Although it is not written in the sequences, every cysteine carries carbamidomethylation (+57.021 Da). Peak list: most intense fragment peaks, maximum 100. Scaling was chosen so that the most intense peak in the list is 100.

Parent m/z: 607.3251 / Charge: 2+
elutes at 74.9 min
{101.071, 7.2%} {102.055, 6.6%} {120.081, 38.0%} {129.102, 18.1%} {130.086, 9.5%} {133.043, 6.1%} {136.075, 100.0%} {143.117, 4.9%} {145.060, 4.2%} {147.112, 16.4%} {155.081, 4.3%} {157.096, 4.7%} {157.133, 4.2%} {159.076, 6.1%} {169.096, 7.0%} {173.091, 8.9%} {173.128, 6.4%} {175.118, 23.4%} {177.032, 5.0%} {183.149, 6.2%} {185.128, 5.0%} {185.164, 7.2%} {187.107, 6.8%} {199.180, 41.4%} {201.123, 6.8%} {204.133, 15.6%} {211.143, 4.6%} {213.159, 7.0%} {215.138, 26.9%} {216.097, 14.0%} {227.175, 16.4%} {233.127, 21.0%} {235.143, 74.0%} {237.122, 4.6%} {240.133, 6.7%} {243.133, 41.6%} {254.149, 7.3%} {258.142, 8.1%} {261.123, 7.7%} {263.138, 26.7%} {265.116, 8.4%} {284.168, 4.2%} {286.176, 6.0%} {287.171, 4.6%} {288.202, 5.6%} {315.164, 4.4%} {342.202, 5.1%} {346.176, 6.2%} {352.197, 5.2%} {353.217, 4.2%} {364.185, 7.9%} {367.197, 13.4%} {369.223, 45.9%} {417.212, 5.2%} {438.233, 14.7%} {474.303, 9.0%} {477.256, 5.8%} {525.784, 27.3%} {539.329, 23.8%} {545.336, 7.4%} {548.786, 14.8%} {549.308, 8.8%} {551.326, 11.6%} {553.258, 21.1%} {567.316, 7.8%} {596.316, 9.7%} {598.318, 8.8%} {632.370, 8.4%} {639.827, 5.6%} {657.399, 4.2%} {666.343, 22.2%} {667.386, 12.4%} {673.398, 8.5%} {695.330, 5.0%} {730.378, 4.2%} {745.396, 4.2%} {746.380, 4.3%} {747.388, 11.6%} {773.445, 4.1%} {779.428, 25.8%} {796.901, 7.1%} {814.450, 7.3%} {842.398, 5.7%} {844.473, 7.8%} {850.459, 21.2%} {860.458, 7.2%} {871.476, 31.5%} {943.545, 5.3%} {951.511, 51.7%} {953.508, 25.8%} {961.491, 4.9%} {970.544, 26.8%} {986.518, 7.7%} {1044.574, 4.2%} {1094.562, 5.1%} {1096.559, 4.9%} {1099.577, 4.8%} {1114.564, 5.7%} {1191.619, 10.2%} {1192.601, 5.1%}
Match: VYTALLDAYGK (0.99)
Precursor mass error: -2.8 ppm | Bonds covered: 10 of 10 | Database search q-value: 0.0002 | Order taken from the database: none
Assigned peaks: {"129.102": "y_1-18", "130.086": "y_1-17", "136.075": "imm Y", "147.112": "y_1", "187.107": "y_2-17", "204.133": "y_2", "235.143": "a_2", "263.138": "b_2", "286.176": "int(TAL)", "342.202": "int(LLD)", "346.176": "b_3-18", "364.185": "b_3", "367.197": "y_3", "417.212": "b_4-18", "438.233": "y_4", "548.786": "y_10-18^2+", "553.258": "y_5", "598.318": "parent-18^2+", "666.343": "y_6", "779.428": "y_7", "850.459": "y_8", "951.511": "y_9", "1096.559": "y_10-18", "1114.564": "y_10"}

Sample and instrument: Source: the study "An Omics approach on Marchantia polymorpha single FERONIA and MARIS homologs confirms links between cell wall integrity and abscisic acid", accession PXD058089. Taxon: Marchantia polymorpha. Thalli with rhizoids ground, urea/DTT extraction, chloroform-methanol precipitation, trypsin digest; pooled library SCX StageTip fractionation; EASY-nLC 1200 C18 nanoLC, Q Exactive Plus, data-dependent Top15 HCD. The sample: run type: fraction series; material: thallus with rhizoids; pooled conditions: Tak-1, Tak-2, Mpfer-1, Mpmri-1; extract: strong cation exchange fractionation; fraction: SCX fraction 7. For digestion, trypsin was used. Instrument: Q Exactive Plus; fragmentation: HCD.